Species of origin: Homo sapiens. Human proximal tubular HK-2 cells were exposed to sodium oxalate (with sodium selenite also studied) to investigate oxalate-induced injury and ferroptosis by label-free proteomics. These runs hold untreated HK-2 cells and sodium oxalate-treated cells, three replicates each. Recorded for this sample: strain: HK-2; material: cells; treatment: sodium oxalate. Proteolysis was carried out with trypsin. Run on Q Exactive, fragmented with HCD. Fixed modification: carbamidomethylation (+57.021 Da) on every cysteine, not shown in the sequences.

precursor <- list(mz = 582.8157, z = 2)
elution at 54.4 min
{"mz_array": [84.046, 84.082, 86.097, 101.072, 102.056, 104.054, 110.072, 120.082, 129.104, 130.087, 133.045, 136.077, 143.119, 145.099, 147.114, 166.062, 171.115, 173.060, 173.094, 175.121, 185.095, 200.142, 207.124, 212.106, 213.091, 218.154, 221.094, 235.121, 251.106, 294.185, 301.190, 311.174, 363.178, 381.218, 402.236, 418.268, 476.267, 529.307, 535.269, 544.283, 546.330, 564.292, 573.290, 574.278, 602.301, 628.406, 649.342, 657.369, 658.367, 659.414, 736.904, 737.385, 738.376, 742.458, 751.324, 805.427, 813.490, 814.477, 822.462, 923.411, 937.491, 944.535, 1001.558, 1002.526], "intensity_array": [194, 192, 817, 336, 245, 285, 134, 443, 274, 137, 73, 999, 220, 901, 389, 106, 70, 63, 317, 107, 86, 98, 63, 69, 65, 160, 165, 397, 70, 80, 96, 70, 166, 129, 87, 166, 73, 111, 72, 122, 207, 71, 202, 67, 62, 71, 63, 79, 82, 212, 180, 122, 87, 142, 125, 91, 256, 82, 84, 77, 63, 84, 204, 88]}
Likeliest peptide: YGMANLLTGPK
Certainty: almost certain, 99%
Calculated monoisotopic mass: 1163.6009 Da
Intensity explained: 37%
Bonds covered: 8 of 10
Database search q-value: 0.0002
Protein: Synaptic vesicle membrane protein VAT-1 homolog (VAT1, Q99536)
Taxon: Homo sapiens
Observed mass: 1163.617 Da
Cleavage: one end was not made by the enzyme
Residues the ladder does not order: G9-P10
Assigned peaks: 147.114 y1, 301.190 y3, 402.236 y4, 628.406 y6, 742.458 y7, 813.490 y8, 944.535 y9, 1001.558 y10, 221.094 b2, 129.104 y1-18, 130.087 y1-17, 84.082 immonium K-17, 86.097 immonium L/I, 104.054 immonium M, 136.077 immonium Y